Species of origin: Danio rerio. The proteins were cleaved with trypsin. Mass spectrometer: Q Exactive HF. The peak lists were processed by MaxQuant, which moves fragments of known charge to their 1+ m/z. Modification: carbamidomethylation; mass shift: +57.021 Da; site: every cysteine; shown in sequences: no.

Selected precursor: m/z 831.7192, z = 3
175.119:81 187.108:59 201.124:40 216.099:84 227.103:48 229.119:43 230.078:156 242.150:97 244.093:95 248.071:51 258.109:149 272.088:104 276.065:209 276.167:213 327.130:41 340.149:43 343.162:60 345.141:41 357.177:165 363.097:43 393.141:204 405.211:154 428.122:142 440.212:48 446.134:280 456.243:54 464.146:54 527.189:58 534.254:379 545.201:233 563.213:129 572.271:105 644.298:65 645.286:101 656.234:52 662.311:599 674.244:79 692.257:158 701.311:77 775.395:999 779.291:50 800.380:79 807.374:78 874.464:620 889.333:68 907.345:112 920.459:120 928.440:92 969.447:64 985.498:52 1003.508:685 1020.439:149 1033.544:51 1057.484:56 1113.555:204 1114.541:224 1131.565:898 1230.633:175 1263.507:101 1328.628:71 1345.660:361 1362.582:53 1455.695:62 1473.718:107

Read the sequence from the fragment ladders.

Precursor m/z 831.7192 at 3+ works out to 2492.136 Da neutral mass.

y-ion ladder, read starting at the C-terminus, from H2O plus a proton (19.018):
y1 175.119: +156.101 = R
y2 276.167: +101.048 = T
y3 405.211: +129.044 = E
y4 534.254: +129.043 = E
y5 662.311: +128.057 = Q
y6 775.395: +113.084 = L/I
y7 874.464: +99.069 = V
y8 1003.508: +129.044 = E
y9 1131.565: +128.057 = Q
y10 1230.633: +99.068 = V
y11 1345.660: +115.027 = D
y12 1473.718: +128.058 = Q
From the final y ion to the whole peptide (MH+): 1019.43 = unidentified residues

b fragments, read from the N-terminus, starting with one proton (1.007):
b2 276.065: +275.058 = possibly C(+57.02) + D (order not shown)
b3 363.097: +87.032 = S
b4 464.146: +101.049 = T
b5 563.213: +99.067 = V
b6 692.257: +129.044 = E
b7 779.291: +87.034 = S
b8 907.345: +128.054 = Q
b9 1020.439: +113.094 = L/I
b11 1263.507: +243.068 = possibly D + Q, or E + N (order not shown)
b12 1362.582: +99.075 = V

From these steps alone: <275.058>STVESQLQDVQEVLQEETR. L stands for leucine or isoleucine, which have the same mass.

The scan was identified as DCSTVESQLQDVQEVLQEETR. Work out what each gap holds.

- DC(+57.02): calculated 275.058, observed 275.058
Calculated mass 2492.134 Da; observed 2492.136 Da.

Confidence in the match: 0.99
Ion assignments:
- y1, 175.119
- internal TV, 201.124
- internal SQ, 216.099
- internal VE, 229.119
- internal QL, 242.150
- internal QD, 244.093
- a2, 248.071
- internal QE, 258.109
- b2, 276.065
- y2, 276.167
- internal ESQ-H2O, 327.130
- internal QDV, 343.162
- internal ESQ, 345.141
- internal LQD, 357.177
- b3, 363.097
- y3, 405.211
- b4-H2O, 446.134
- internal LQDV, 456.243
- b4, 464.146
- y4, 534.254
- b5-H2O, 545.201
- b5, 563.213
- y5-H2O, 644.298
- y5-NH3, 645.286
- y5, 662.311
- b6-H2O, 674.244
- b6, 692.257
- y6, 775.395
- b7, 779.291
- y7, 874.464
- b8-H2O, 889.333
- b8, 907.345
- y8-H2O, 985.498
- y8, 1003.508
- b9, 1020.439
- y9-H2O, 1113.555
- y9-NH3, 1114.541
- y9, 1131.565
- y10, 1230.633
- b11, 1263.507
- y11-NH3, 1328.628
- y11, 1345.660
- b12, 1362.582
- y12, 1473.718